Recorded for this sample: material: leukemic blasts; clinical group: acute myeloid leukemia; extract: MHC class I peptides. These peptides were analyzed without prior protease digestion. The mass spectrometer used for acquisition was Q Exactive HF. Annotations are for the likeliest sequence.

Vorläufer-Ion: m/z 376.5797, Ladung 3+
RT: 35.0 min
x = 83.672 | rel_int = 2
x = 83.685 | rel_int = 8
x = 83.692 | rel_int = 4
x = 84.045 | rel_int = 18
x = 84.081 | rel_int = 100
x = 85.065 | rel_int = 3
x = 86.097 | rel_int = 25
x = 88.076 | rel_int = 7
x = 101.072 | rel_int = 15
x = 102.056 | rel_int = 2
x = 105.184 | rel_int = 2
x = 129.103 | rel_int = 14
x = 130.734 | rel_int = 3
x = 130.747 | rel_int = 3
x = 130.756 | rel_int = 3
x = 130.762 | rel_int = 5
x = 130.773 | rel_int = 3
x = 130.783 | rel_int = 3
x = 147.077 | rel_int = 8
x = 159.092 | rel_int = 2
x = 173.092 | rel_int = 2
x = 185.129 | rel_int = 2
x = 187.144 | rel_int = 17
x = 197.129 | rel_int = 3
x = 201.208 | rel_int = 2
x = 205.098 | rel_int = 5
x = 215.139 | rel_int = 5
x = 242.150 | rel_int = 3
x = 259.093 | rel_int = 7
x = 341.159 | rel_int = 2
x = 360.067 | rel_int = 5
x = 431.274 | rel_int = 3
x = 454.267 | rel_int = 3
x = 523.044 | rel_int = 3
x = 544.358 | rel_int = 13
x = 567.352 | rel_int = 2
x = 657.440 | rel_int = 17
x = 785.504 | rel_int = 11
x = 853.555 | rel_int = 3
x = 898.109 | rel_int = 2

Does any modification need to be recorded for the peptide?
Nope.

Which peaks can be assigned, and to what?
y1: 147.077
y3: 431.274
y4: 544.358
y5: 657.440
y6: 785.504
b7: 853.555
b4-NH3: 454.267
b5-NH3: 567.352
Q-NH3 immonium: 84.045
K-NH3 immonium: 84.081
L/I immonium: 86.097
Q immonium: 101.072

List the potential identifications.
KTLQLLRKQ - 99%